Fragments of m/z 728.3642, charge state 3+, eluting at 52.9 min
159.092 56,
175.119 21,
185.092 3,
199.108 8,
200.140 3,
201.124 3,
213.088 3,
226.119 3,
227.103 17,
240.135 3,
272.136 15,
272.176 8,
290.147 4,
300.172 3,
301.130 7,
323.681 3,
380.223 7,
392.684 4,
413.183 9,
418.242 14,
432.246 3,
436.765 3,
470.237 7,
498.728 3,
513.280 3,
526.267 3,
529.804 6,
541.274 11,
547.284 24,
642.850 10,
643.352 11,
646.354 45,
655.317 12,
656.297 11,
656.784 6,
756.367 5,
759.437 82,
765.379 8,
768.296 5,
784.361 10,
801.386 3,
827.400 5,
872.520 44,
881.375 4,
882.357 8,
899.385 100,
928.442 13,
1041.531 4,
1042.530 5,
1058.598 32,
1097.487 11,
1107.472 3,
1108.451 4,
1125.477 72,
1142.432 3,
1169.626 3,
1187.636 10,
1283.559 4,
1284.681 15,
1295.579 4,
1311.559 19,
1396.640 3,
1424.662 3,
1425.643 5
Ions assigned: imm W at 159.092, y1 at 175.119, int. DP-CO at 185.092, int. PT at 199.108, int. DP at 213.088, int. PE at 227.103, b2 at 272.136, int. WI-CO at 272.176, y2 at 290.147, int. WI at 300.172, y5^2 at 323.681, y6^2 at 380.223, b7^2 at 392.684, int. PEW at 413.183, y3 at 418.242, y7^2 at 436.765, b4 at 470.237, b9^2 at 498.728, a5 at 513.280, int. PEWI at 526.267, y8^2 at 529.804, b5 at 541.274, y4 at 547.284, y10^2 at 642.850, y10^2+i at 643.352, y5 at 646.354, b6 at 655.317, y12-NH3^2 at 756.367, y6 at 759.437, b7 at 784.361, y7 at 872.520, b8-H2O at 881.375, b8-NH3 at 882.357, b8 at 899.385, y8 at 1058.598, a10 at 1097.487, b10-H2O at 1107.472, b10-NH3 at 1108.451, b10 at 1125.477, y9-H2O at 1169.626, y9 at 1187.636, a11 at 1283.559, b11 at 1311.559
Shortlist:
1. RDPTANEDPEWILVEKDR: very high
PTMs: none
Chemical formula: C94H147N27O33
Monoisotopic mass: 2182.0655 Da
Intensity explained: 86%
Backbone bonds with an ion: 15 of 17
Protein: Reticulocalbin-2 (Rcn2, Q8BP92)
Species: Mus musculus
Observed mass: 2182.071 Da
Residues whose order the peaks leave open: R1-D2, P3-T4
Likely also present: GNHETDNMNQIYGFEGEVK, charge 3, m/z 727.99; its peaks: y4 at 432.246, y7 at 765.379, b7 at 768.296, y8 at 928.442, y9 at 1041.531

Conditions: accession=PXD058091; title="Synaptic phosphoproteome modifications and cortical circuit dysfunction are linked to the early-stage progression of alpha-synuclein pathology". Species of origin: Mus musculus. Proteins were proteolysed with trypsin. Instrument and fragmentation method: Orbitrap Fusion Lumos, HCD.